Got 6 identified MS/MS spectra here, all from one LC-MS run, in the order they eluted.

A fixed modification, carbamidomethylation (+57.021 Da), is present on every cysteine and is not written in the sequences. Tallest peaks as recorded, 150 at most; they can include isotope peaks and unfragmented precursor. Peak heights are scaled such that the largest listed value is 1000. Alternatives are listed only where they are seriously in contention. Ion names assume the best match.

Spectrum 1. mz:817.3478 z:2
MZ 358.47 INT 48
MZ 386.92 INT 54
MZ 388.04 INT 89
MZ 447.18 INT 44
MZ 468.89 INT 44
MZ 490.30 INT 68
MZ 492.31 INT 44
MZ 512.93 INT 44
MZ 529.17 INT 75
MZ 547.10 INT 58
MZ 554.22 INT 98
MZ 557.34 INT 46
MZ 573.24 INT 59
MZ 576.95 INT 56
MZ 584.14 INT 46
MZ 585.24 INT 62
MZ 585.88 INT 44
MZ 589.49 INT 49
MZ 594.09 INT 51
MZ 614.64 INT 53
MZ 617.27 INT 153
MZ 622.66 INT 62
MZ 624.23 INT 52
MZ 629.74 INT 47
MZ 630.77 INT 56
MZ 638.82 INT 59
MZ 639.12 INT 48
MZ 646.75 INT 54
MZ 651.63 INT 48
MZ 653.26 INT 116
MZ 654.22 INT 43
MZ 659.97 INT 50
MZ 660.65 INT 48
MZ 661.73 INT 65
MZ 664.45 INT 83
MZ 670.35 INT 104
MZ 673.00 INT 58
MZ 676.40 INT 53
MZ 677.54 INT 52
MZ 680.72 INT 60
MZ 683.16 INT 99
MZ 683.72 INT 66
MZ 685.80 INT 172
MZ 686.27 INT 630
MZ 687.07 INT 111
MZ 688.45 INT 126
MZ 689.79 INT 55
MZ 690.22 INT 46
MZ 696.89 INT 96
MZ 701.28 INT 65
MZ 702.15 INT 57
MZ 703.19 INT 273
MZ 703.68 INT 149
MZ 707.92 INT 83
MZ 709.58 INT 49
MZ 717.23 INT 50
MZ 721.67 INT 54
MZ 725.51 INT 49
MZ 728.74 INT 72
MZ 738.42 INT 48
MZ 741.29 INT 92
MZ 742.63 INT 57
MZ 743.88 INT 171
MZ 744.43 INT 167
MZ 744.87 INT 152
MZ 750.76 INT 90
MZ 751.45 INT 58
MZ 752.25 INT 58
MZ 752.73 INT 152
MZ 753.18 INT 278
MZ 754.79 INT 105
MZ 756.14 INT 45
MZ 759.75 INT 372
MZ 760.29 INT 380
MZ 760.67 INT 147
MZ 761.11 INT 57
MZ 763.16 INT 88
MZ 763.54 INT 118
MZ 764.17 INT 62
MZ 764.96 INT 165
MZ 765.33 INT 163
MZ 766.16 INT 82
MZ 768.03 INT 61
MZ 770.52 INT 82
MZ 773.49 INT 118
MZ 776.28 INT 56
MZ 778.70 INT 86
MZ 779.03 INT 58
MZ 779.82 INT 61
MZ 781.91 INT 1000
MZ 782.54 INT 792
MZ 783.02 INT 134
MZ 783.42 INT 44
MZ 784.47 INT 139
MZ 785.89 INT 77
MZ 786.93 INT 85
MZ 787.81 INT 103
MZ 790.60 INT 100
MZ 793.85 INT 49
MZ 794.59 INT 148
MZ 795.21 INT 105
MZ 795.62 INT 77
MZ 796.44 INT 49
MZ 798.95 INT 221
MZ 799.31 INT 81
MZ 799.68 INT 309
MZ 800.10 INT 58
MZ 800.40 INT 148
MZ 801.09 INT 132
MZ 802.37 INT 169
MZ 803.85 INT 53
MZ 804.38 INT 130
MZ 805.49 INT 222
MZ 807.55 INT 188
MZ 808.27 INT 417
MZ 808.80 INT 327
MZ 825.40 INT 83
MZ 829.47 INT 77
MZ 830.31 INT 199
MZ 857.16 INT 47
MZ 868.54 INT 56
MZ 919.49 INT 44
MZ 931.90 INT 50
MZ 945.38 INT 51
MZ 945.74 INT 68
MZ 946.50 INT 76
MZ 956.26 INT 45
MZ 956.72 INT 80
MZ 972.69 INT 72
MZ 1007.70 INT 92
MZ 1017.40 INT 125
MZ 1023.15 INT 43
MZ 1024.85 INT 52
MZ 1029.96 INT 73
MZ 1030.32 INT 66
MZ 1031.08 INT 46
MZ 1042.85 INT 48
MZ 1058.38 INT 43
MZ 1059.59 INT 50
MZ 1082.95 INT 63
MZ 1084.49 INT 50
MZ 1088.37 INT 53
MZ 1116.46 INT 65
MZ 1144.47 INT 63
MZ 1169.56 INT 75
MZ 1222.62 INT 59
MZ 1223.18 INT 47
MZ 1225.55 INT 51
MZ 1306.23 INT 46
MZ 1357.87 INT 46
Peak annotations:
b4: 447.18
a5: 490.30
y5: 617.27
y6-18: 670.35
y6: 688.45
prec-18^2: 808.27
y7: 825.40
b8: 946.50
b9: 1017.40
b10: 1088.37
y9: 1116.46
y10-18: 1169.56
Candidate peptides:
- LSMDACMHAAQNER (0.90)
Mods: only the fixed ones | Explained intensity: 9% | Bonds covered: 6 of 13 | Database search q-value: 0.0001 | Residues the ladder does not order: L1-D4, C6-M7, Q11-R14

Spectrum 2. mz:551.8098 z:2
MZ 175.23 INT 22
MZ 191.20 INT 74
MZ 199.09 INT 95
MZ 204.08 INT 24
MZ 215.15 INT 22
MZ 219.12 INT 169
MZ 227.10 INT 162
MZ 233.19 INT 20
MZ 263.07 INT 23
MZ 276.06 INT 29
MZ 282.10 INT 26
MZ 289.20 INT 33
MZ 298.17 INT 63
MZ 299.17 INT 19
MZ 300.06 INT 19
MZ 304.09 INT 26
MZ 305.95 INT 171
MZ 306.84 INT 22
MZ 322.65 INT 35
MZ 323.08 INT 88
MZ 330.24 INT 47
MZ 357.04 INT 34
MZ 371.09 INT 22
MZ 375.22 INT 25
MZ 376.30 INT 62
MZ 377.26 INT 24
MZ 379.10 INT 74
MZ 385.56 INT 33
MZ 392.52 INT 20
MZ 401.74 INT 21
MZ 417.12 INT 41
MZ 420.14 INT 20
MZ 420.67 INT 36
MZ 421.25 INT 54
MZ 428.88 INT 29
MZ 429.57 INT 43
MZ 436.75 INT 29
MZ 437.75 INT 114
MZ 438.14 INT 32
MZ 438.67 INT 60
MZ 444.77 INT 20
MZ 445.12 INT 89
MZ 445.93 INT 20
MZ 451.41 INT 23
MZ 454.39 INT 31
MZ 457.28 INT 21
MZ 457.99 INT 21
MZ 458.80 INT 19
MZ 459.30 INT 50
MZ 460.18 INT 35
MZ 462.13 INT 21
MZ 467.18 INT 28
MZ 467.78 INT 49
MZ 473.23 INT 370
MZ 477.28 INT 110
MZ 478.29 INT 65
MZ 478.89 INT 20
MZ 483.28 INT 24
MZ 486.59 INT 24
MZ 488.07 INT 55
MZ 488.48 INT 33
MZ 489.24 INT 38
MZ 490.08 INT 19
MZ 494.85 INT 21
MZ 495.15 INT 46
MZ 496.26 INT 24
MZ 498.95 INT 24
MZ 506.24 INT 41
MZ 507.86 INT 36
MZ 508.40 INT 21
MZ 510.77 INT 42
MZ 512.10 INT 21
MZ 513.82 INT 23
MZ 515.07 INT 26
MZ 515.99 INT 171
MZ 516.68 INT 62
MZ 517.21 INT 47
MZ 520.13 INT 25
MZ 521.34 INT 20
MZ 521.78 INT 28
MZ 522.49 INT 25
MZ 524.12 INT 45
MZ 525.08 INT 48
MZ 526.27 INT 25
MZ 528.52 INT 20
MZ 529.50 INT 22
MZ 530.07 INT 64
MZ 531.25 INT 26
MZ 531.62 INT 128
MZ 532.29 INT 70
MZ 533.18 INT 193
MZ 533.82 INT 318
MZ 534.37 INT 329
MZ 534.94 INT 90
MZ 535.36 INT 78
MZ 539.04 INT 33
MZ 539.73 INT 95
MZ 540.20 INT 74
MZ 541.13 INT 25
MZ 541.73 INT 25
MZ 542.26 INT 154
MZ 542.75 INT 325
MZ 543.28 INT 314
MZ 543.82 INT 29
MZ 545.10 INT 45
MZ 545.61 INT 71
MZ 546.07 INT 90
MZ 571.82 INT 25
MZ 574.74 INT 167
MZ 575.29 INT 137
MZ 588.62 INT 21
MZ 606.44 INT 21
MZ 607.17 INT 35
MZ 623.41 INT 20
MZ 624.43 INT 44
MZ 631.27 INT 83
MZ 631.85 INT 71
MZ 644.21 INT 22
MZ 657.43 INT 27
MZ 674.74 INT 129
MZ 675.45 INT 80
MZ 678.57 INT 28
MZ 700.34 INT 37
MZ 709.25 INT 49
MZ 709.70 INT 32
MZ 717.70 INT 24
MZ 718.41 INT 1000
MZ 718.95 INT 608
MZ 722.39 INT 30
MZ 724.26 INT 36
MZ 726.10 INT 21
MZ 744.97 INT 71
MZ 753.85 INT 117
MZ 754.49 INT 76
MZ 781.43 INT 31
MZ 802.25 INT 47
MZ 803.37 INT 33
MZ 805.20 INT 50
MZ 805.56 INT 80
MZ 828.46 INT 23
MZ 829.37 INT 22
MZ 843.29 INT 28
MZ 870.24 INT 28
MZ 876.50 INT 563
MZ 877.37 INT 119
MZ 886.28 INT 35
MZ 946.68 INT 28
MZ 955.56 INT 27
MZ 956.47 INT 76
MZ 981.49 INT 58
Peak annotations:
a2: 199.09
b2: 227.10
b3: 298.17
prec-18^2: 542.75
y6: 631.27
y7: 718.41
b8: 828.46
y9: 876.50
y9 iso1: 877.37
b10: 956.47
Candidate peptides:
- LLASSDLQGAK (0.99)
Mods: none | Explained intensity: 23% | Bonds covered: 6 of 10 | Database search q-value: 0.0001 | Residues the ladder does not order: D6-Q8, G9-A10

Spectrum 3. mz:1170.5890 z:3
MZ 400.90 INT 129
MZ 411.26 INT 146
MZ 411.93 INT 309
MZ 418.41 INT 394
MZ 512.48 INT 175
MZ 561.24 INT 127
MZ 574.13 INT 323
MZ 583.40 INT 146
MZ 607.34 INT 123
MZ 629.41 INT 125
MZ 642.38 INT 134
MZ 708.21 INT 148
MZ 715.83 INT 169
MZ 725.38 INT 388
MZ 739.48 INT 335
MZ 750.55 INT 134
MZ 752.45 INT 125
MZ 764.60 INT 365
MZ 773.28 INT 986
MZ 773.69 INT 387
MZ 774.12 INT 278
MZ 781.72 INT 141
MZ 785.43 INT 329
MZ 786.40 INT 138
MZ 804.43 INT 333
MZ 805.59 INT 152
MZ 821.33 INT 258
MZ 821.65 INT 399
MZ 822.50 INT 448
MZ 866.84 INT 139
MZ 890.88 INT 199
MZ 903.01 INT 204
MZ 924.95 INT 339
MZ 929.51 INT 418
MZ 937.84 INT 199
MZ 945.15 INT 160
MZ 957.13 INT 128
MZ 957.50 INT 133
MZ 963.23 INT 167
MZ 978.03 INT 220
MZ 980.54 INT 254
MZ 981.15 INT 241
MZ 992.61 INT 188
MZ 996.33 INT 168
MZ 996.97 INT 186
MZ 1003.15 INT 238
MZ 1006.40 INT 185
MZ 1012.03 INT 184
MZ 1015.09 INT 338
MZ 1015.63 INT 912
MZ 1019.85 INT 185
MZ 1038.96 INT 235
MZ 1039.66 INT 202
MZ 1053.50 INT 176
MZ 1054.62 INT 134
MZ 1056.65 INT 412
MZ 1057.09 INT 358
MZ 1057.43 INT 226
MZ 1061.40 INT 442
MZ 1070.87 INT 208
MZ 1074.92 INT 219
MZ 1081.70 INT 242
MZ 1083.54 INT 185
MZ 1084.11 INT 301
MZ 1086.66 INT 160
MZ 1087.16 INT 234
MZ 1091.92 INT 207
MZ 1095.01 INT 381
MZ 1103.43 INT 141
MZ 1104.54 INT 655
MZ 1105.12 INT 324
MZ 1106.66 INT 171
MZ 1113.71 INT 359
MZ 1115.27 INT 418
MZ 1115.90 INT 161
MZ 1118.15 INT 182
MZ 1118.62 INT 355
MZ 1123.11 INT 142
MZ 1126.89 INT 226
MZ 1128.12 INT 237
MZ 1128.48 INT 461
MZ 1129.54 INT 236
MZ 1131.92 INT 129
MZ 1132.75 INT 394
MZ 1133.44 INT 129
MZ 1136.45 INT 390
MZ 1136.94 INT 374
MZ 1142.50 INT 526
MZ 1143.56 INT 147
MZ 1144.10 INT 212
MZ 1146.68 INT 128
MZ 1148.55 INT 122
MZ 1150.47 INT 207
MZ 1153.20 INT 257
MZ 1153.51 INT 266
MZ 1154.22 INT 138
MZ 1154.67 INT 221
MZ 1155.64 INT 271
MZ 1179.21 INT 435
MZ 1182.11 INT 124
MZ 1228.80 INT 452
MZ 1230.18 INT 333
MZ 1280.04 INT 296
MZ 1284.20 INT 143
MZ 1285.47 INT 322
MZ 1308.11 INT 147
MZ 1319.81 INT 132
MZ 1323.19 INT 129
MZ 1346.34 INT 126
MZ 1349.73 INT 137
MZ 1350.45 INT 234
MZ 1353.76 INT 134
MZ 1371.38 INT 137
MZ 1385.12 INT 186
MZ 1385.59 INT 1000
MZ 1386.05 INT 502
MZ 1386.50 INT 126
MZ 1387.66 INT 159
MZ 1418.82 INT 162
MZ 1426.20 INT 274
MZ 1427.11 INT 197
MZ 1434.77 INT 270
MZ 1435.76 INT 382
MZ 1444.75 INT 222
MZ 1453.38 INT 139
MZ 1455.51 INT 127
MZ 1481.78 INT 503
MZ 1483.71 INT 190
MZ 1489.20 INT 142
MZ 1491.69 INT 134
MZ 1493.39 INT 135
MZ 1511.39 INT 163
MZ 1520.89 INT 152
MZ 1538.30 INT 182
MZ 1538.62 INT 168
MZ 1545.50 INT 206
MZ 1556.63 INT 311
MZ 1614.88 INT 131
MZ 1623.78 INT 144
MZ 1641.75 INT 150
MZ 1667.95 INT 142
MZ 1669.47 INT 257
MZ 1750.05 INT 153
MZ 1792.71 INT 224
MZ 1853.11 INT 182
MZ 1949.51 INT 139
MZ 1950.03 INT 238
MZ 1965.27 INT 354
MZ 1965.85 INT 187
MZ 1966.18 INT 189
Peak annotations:
y3: 418.41
y10^2: 574.13
b6: 642.38
y14^2: 773.69
y7: 821.65
y19^2: 1015.09
b22^2: 1118.62
y10: 1146.68
b11: 1155.64
y23^2: 1228.80
y25^2: 1349.73
b13: 1353.76
y26^2: 1385.59
y27^2: 1434.77
b14: 1481.78
y28^2: 1491.69
b19: 1965.27
Candidate peptides:
- AESLQLVANQTTPKPGSEIPSSQPLDSNSDSRR (0.90)
Mods: none | Explained intensity: 15% | Bonds covered: 13 of 32 | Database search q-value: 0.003 | Residues the ladder does not order: A1-Q5, N9-Q10, T12-P13, P15-I19, P20-S22, P24-D26, S27-D30, S31-R33

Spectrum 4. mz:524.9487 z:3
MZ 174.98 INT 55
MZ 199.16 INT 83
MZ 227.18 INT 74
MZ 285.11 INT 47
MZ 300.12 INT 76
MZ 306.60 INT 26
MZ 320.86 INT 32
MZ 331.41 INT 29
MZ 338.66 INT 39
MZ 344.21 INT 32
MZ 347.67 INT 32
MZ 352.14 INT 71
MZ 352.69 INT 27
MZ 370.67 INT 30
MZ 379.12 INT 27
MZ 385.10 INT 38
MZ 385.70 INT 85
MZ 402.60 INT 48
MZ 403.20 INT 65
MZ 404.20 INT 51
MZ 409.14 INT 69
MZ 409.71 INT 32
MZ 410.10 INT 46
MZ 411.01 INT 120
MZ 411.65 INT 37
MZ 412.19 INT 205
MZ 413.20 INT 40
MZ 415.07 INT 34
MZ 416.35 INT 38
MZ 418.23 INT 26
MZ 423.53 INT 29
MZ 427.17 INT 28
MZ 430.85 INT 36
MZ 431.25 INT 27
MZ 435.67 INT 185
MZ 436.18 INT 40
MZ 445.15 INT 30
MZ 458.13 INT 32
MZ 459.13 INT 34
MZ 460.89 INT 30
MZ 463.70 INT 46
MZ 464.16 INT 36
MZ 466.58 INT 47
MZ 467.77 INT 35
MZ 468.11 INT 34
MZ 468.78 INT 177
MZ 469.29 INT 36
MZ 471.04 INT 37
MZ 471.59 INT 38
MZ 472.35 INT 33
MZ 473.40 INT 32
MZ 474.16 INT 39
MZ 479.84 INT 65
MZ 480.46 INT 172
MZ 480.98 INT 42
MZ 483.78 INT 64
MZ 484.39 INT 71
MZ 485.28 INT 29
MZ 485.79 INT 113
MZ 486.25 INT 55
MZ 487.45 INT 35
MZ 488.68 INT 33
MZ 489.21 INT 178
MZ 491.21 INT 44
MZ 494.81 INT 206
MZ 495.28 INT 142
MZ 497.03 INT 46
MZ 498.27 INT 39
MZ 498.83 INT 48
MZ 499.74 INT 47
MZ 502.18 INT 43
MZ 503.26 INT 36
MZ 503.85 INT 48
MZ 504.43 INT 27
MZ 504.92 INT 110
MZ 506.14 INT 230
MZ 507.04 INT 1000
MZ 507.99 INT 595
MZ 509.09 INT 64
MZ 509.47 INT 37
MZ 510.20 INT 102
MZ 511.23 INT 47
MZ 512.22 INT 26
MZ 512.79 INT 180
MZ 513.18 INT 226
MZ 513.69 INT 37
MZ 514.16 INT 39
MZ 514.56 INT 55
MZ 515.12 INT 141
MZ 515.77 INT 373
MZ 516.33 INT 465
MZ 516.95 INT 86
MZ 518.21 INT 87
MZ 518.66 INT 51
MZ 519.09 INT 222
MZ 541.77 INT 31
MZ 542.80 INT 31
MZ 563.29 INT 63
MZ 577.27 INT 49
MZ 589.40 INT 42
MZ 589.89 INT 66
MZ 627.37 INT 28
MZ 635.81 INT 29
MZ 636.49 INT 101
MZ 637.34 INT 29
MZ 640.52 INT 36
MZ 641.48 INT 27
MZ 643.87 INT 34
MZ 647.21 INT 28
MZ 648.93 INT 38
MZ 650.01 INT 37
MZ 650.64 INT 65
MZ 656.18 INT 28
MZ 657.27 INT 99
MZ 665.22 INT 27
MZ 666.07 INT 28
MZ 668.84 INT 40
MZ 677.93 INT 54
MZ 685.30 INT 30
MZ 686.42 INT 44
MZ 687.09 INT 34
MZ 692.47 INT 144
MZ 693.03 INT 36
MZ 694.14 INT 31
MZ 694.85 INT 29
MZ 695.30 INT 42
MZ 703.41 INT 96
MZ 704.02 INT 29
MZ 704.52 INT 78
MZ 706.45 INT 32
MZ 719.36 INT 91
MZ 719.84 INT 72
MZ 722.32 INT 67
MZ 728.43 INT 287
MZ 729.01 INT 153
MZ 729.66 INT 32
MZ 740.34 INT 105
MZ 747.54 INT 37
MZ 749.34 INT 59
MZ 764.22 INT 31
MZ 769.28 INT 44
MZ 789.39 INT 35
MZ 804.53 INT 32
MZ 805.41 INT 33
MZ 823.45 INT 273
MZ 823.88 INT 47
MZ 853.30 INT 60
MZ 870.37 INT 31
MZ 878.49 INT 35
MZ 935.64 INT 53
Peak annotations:
b7^2: 385.70
b4: 412.19
b4 iso1: 413.20
b8^2: 435.67
b5-17: 510.20
b5-17 iso1: 511.23
y6: 703.41
b13-18^2: 719.36
b13^2: 728.43
Candidate peptides:
- LKGLDIETPSHYTV (0.99)
Mods: none | Explained intensity: 10% | Bonds covered: 4 of 13 | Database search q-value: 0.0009 | Residues the ladder does not order: L1-L4, D5-E7, P9-T13

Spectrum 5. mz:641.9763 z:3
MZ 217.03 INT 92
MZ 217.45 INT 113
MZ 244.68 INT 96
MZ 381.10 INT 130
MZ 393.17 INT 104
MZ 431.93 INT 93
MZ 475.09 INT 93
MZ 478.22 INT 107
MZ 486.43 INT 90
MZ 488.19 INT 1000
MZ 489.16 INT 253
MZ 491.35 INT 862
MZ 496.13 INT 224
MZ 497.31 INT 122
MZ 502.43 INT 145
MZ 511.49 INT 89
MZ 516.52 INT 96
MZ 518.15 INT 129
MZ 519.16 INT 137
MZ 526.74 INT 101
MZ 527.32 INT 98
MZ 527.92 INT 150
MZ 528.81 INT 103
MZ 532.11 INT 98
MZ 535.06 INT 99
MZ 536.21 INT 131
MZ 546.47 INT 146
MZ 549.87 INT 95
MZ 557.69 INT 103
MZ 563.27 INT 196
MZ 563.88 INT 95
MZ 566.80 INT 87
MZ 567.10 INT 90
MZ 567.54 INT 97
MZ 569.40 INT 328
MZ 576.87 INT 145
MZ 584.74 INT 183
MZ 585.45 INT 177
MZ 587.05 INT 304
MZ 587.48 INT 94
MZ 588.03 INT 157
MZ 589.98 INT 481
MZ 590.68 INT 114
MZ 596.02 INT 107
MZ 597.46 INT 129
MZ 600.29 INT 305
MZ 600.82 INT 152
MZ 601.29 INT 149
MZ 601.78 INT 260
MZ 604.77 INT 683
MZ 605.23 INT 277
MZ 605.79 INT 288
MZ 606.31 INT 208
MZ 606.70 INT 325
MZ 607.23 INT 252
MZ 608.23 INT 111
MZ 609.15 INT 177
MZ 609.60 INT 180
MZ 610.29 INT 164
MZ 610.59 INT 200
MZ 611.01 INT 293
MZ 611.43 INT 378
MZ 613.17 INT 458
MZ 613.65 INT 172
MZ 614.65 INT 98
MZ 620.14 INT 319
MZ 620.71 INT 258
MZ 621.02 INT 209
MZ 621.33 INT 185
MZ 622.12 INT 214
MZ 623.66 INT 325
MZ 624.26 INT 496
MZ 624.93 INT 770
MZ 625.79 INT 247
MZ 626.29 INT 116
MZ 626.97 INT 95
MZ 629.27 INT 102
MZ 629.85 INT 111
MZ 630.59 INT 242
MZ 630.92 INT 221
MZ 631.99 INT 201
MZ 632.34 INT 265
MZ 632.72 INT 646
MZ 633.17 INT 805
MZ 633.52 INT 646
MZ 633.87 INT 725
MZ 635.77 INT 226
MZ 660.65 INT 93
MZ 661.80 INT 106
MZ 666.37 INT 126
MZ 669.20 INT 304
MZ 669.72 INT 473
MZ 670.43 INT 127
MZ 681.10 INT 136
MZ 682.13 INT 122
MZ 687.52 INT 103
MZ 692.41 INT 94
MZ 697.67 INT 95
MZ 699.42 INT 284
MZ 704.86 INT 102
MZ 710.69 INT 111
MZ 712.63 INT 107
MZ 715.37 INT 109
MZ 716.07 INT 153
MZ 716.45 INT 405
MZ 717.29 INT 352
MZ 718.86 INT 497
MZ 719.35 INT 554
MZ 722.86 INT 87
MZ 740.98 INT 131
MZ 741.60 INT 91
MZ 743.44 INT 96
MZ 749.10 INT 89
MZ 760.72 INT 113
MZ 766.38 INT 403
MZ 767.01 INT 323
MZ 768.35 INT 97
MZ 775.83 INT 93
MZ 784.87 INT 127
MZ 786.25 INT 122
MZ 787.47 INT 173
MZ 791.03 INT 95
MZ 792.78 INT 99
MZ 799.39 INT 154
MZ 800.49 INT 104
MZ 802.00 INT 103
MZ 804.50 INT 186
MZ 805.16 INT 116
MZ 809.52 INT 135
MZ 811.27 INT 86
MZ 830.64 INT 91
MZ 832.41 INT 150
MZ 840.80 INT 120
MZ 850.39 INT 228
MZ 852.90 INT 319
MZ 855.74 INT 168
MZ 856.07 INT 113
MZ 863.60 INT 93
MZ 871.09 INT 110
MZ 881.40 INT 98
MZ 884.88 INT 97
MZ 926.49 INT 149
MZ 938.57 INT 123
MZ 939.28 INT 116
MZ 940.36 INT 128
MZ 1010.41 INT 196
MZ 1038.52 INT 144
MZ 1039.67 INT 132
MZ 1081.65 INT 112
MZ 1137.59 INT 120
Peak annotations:
b8^2: 431.93
y4: 488.19
y4 iso1: 489.16
b10^2: 569.40
b6: 600.29
b11^2: 604.77
y10^2: 613.17
b12^2: 669.72
y6: 716.45
b13^2: 718.86
y7: 787.47
y14^2: 799.39
y15^2: 856.07
b10: 1137.59
Candidate peptides:
- VNLGSEVYM(ox)QAEVPDTR (0.99)
Mods: oxidation on M9 | Explained intensity: 16% | Bonds covered: 9 of 16 | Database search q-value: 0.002 | Residues the ladder does not order: V1-N2, G4-E6, M9-Q10, P14-R17

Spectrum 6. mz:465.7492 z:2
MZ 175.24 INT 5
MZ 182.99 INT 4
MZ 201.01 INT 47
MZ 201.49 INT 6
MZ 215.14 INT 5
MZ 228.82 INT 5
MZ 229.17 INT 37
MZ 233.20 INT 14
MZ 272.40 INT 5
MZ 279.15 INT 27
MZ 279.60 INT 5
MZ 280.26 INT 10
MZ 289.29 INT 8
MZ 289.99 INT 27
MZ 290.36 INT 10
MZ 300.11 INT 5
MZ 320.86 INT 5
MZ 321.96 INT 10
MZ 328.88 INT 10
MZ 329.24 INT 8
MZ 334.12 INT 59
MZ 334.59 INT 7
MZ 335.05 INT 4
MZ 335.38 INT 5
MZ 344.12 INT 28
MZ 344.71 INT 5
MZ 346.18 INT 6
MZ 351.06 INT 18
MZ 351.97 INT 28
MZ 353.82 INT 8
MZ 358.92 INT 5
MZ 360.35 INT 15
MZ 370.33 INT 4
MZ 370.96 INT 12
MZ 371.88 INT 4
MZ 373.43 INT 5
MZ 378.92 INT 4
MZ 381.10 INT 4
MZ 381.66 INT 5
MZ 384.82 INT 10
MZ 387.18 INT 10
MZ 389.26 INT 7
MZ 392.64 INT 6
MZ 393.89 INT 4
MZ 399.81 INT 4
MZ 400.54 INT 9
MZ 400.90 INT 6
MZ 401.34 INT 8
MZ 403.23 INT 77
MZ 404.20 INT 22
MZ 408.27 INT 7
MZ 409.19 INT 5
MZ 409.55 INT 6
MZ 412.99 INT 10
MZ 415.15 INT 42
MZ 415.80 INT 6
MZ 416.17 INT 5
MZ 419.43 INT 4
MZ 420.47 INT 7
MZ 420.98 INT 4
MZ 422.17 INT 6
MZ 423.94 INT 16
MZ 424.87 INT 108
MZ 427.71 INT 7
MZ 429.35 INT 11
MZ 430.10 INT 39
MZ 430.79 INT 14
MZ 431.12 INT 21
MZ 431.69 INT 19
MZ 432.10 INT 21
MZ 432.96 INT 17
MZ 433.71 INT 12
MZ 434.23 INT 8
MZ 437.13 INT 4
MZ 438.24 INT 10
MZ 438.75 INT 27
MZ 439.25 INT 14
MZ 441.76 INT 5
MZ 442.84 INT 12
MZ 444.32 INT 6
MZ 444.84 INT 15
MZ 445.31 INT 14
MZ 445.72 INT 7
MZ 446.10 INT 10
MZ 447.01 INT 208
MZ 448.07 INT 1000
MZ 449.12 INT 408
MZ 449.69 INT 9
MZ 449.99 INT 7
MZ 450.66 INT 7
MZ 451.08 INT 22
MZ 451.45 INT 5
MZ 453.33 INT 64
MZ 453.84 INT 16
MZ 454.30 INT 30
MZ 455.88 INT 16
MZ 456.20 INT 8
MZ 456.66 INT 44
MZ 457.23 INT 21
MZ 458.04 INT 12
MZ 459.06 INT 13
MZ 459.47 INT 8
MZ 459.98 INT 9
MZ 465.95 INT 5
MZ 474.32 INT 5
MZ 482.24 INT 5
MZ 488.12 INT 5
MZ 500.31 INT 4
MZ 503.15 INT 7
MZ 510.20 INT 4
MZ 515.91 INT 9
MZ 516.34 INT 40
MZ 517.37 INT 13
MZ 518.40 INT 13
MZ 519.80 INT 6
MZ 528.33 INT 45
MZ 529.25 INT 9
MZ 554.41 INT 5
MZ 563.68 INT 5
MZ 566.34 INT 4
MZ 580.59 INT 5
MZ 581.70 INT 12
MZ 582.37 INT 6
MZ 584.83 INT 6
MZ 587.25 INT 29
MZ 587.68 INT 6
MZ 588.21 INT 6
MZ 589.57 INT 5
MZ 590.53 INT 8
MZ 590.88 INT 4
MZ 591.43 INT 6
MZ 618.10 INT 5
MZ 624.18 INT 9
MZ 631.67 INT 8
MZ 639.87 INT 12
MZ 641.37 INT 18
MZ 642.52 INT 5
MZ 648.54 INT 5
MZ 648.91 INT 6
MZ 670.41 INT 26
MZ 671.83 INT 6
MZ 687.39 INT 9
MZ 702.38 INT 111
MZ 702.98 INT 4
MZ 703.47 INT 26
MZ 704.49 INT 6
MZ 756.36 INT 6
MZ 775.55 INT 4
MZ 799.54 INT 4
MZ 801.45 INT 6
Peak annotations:
b2: 229.17
b3: 344.12
y3: 403.23
y3 iso1: 404.20
b4: 415.15
y4: 516.34
y4 iso1: 517.37
b5: 528.33
b5 iso1: 529.25
y5: 587.25
y6: 702.38
Candidate peptides:
- DLDAILDR (0.90)
Mods: none | Explained intensity: 12% | Bonds covered: 4 of 7 | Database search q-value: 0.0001 | Residues the ladder does not order: D1-L2, L6-R8

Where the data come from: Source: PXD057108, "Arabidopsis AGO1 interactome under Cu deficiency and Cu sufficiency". This one is from Arabidopsis thaliana. Seedlings grown 12 days on Cu-sufficient or Cu-deficient plates; TST-AGO1 complexes purified on Strep-Tactin XT; short SDS-PAGE, in-gel trypsin digestion, C18 desalting; nanoLC C18 60 min gradient, Orbitrap Fusion positive DDA Top50 with CID ion-trap MS/MS. Recorded for this sample: strain: Col-0; material: seedlings; time: 12 days growth; extract: Strep-Tactin affinity purification of TST-AGO1 complexes. The peptides result from digestion with trypsin. Instrument: Orbitrap Fusion; fragmentation: CID. Fragments were measured at unit resolution, so match them within 0.5 m/z.